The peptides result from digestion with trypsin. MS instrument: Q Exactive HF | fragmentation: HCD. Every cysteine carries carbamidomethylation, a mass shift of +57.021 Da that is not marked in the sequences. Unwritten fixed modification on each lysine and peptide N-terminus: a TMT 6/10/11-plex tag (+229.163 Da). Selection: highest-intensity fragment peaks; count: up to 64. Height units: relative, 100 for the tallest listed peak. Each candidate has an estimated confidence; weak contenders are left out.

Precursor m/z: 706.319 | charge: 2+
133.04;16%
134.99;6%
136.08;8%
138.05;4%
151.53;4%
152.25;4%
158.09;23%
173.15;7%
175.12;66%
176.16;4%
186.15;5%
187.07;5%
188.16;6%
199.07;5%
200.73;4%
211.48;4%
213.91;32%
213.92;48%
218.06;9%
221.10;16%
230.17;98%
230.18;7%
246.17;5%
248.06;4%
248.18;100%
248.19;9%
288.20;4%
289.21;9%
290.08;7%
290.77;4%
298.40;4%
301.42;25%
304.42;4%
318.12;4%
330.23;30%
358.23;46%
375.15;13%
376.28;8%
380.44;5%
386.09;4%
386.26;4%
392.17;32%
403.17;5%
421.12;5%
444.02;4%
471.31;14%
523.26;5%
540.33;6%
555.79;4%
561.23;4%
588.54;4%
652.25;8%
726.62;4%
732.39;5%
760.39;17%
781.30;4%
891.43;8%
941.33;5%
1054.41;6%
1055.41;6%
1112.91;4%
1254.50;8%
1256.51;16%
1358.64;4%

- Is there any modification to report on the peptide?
  No, nothing to report.

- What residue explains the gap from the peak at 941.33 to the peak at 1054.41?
  Difference 113.08, in line with leucine or isoleucine (L/I) (residue mass 113.08).

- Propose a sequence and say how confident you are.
    QLCEMEGCR [almost certain]

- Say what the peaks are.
  y1 = 175.12 | y3 = 392.17 | y5 = 652.25 | y6 = 781.30 | y7 = 941.33 | y8 = 1054.41 | b1 = 358.23 | b2 = 471.31 | b4 = 760.39 | b5 = 891.43 | y1-NH3 = 158.09 | y2-NH3 = 318.12 | y3-NH3 = 375.15 | a1 = 330.23 | a4 = 732.39 | int(LCE) = 403.17 | int(CEM) = 421.12 | immonium C(cam) = 133.04 | whole tag = 230.17 | y8 iso1 = 1055.41

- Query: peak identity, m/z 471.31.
  At m/z 471.31: b2, corresponding to the first 2 residues (QL), charge 1+.